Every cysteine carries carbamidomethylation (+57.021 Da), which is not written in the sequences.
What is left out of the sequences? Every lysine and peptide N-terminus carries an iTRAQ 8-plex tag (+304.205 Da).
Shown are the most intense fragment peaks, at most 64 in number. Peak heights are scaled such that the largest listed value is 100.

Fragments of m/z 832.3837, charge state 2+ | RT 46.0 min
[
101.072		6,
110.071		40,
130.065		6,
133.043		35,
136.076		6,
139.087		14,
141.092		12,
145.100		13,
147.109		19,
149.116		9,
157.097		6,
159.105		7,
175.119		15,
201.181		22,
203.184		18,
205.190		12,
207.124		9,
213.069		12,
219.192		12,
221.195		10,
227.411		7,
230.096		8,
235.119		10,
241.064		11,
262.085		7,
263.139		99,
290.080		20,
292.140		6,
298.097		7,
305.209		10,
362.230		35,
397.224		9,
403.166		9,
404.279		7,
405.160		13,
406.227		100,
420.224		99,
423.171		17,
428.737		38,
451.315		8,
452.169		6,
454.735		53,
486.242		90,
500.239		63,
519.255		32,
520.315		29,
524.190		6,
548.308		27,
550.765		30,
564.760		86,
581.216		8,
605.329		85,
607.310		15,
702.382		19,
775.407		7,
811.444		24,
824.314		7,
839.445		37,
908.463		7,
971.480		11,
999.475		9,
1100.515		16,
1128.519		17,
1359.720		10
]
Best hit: GWGPHCEICPF
Confidence in the match: near certain
Modifications: only the fixed ones
Precursor mass error: -3.7 ppm
Measured neutral mass: 1662.753 Da
Cleavage: one end was not made by the enzyme
Matched peaks:
mz,ion
263.139,y2
420.224,b5^2+
564.760,b7^2+
605.329,b3
500.239,b6^2+
110.071,H immonium
839.445,b5
362.230,b1
133.043,C(cam) immonium
520.315,a2
548.308,b2
811.444,a5
290.080,internal CE
702.382,b4
423.171,y3
1128.519,b7
1100.515,a7
971.480,a6
235.119,internal PH
305.209,whole tag
207.124,internal PH-CO
999.475,b6
298.097,internal HC
262.085,internal CE-CO
292.140,internal GPH
452.169,internal GPHC
524.190,internal PHCE

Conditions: organism=Capra hircus. The sample: strain: Anhui white goat; material: ovary; itraq mix: prepubertal and pubertal ovaries. Digestion enzyme: trypsin. Measured on Q Exactive HF.